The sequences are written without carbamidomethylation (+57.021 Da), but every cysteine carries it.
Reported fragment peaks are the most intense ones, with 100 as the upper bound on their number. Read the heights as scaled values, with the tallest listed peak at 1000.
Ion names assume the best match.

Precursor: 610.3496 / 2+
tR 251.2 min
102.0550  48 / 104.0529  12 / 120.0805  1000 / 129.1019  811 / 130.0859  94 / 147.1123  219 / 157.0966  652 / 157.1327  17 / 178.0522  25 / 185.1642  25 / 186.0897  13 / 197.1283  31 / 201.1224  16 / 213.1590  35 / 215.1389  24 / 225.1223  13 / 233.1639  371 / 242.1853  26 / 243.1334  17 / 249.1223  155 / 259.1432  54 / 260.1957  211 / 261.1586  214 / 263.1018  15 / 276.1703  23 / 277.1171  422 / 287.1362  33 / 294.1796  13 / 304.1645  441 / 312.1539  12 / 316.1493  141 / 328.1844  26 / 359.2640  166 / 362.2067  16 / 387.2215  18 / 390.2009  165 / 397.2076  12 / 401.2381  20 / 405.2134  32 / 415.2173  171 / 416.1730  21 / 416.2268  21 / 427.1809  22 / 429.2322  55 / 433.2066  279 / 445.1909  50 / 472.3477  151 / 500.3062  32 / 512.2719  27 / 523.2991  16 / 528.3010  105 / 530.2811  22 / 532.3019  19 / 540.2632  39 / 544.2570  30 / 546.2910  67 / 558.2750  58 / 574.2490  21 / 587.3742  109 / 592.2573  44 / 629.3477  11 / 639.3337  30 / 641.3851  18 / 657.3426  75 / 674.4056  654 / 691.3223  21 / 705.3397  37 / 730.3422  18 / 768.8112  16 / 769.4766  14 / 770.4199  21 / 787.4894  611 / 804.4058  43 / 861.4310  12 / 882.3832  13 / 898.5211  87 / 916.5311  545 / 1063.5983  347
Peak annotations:
147.1123 y1 +K
260.1957 y2 +I
359.2640 y3 +V
472.3477 y4 +I
587.3742 y5 +D
674.4056 y6 +S
787.4894 y7 +I
916.5311 y8 +E
1063.5983 y9 +F
532.3019 y9++
157.0966 b1 +(carb)-L
304.1645 b2 +F
433.2066 b3 +E
546.2910 b4 +I
861.4310 b7 +SDI
130.0859 y1-NH3
242.1853 y2-H2O
769.4766 y7-H2O
898.5211 y8-H2O
523.2991 y9-H2O++
730.3422 b6-H2O
129.1019 a1
276.1703 a2
405.2134 a3
185.1642 int IV-CO
201.1224 int IS
213.1590 int IV
215.1389 int EI-CO
225.1223 int EI-H2O
243.1334 int EI
249.1223 int FE-CO
277.1171 int FE
316.1493 int ISD
328.1844 int DIV
390.2009 int FEI
415.2173 int SDIV
429.2322 int ISDI
445.1909 int EISD
102.0550 imm E
120.0805 imm F
Possible identities: {"(carb)-LFEISDIVIK": 0.99}
Mods: carbamylation on the N-terminus; Molecular formula: C57H94N12O17; Calculated mass: 1218.6860 Da; Error: -1.1 ppm; Explained intensity: 83%; Protein: Phenylalanine--tRNA ligase beta subunit (FARSB, Q9NSD9); Location: 474-483; Stretches of unproven order: none

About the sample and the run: The sample was obtained from Homo sapiens. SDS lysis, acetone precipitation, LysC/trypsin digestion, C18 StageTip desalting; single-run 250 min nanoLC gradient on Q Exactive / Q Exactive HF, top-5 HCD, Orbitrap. The sample: material: cell line; strain: 59M. The protein sample was treated with trypsin for digestion. Tandem mass spectra were obtained by HCD.